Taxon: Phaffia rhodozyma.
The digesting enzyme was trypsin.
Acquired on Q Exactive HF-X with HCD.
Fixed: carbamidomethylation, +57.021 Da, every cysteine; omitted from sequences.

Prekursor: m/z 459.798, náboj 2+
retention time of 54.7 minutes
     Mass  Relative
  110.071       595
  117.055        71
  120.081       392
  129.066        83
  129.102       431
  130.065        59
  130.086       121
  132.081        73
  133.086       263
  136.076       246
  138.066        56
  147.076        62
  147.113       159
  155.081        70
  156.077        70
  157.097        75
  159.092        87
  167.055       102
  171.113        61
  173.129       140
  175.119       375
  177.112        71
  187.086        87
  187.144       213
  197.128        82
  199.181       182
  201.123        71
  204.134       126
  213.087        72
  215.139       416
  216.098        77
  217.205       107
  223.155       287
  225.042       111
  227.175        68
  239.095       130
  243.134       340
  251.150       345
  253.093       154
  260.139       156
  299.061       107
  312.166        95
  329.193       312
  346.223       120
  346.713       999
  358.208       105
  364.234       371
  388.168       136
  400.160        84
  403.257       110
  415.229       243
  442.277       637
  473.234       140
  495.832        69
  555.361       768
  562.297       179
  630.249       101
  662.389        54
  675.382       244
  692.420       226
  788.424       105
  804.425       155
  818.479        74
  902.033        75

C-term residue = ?
Arginine (R)

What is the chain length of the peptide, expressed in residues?
Length: 8 residues.

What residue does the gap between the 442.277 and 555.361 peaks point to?
They sit 113.084 apart, and that matches leucine or isoleucine (L/I) (residue mass 113.084).

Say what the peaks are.
175.119 is y1, 329.193 is y3, 442.277 is y4, 555.361 is y5, 692.420 is y6, 346.713 is y6(2+), 403.257 is y7(2+), 227.175 is b2, 364.234 is b3, 312.166 is y3-NH3, 346.223 is b3-H2O, 199.181 is a2, 155.081 is internal PG, 223.155 is internal LH-CO, 251.150 is internal LH, 110.071 is Imm-H

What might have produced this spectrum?
LLHILPGR
Estimated confidence: very strong, 99%
Likely co-fragmented peptide: IEIFGPNK (2+), giving 147.113 is y1, 243.134 is b2, 358.208 is y3, 415.229 is y4, 562.297 is y5, 675.382 is y6, 804.425 is y7